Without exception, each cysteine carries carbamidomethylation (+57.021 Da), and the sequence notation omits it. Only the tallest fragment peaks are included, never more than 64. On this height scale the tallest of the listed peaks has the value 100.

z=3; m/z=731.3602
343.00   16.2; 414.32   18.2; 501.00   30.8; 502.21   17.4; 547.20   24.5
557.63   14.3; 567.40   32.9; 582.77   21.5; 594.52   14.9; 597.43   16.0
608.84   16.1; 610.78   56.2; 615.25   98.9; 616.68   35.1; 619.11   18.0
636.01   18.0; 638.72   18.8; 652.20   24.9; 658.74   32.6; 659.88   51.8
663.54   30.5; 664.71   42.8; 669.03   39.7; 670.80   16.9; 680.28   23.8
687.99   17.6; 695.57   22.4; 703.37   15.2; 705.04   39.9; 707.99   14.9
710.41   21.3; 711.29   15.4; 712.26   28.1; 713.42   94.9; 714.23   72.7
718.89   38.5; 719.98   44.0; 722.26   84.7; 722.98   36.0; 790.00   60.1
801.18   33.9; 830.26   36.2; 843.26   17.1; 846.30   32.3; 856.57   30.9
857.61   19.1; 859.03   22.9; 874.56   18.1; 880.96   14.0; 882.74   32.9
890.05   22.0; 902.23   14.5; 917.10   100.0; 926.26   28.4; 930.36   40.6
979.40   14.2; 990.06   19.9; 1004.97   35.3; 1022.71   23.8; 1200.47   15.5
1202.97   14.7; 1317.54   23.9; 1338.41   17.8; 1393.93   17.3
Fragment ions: {"343.00": "y3", "414.32": "y4", "501.00": "y5", "615.25": "y6", "856.57": "y8", "557.63": "y11^2", "882.74": "y17^2", "1004.97": "y19^2", "619.11": "b12^2", "669.03": "b13^2", "846.30": "b16^2", "890.05": "b17^2", "710.41": "y7-18", "659.88": "b13-18^2", "880.96": "b17-18^2", "857.61": "y8+i"}
Match: AIMISDAM[Oxidation]ETGTVQINSAPAR - 0.55; AIM[Oxidation]ISDAMETGTVQINSAPAR - 0.35
The doubt is over which residue is modified.
Source protein: NADP-dependent glyceraldehyde-3-phosphate dehydrogenase (KP509_07G028200, A0A8T2UGD2)
Location: 431-451
Precursor neutral mass: 2191.059 Da

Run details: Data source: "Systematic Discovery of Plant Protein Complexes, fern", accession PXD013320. Organism: Ceratopteris richardii. Cleavage enzyme: trypsin. Mass spectrometer used: Orbitrap Fusion. Fragments were measured at unit resolution, so match them within 0.5 m/z.